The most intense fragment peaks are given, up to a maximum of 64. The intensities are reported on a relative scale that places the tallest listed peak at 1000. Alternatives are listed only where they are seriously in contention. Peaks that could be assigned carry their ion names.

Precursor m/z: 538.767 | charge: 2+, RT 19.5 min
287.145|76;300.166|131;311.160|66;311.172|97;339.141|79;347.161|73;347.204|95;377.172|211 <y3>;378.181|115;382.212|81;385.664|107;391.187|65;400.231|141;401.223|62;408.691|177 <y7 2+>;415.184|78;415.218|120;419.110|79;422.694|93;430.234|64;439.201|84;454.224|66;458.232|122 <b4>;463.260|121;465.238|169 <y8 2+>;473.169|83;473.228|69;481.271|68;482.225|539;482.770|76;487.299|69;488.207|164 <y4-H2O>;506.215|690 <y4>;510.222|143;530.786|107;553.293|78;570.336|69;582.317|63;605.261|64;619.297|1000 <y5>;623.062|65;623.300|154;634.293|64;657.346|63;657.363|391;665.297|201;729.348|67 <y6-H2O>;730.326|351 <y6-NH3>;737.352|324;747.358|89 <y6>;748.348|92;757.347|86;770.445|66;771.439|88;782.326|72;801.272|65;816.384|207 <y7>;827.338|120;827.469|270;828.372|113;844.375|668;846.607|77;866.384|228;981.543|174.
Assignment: FLS[Dehydrated]QIESDR
Assignment confidence: 0.90
Mods: dehydration on S3
Molecular formula: C47H73N13O16
Calculated monoisotopic mass: 1075.5298 Da
Precursor neutral mass: 1075.519 Da
Residues whose order the peaks leave open: S7-R9

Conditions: Recorded for this sample: organism: Macaca fascicularis; material: sperm. The peptides come from proteins digested with trypsin. These spectra were measured on timsTOF Pro.